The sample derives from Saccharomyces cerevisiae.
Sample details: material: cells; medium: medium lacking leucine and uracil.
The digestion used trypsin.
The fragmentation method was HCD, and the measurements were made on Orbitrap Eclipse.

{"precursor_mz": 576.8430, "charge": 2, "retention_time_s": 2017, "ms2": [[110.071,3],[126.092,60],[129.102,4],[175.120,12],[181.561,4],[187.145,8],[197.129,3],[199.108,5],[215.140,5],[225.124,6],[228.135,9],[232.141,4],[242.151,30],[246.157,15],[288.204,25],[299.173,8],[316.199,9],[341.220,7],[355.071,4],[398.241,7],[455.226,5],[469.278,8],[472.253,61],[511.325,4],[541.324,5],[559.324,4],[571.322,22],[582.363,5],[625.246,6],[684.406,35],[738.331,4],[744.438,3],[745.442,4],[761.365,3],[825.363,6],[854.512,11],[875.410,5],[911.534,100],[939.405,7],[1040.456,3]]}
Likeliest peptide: AK(ac)GK(ac)LVPEAR
Estimated probability: 90%
Modified residues: acetylation on K2 and acetylation on K4
Chemical formula: C51H89N15O15
Calculated mass: 1151.6663 Da
Precursor mass error: +4.5 ppm
Matched intensity: 78%
Bonds covered: 8 of 9
From protein: Polyamine transporter 1 (TPO1, Q07824)
Precursor neutral mass: 1151.671 Da
Explained peaks: 175.120 = y1, 246.157 = y2, 472.253 = y4, 571.322 = y5, 684.406 = y6, 854.512 = y7, 911.534 = y8, 541.324 = y9++, 242.151 = b2, 299.173 = b3, 469.278 = b4, 582.363 = b5, 341.220 = b6++, 455.226 = y4-NH3, 225.124 = b2-NH3, 197.129 = VP internal, 228.135 = K(ac)G internal, 398.241 = K(ac)GK(ac) internal, 511.325 = K(ac)GK(ac)L internal, 126.092 = immonium K(ac)-NH3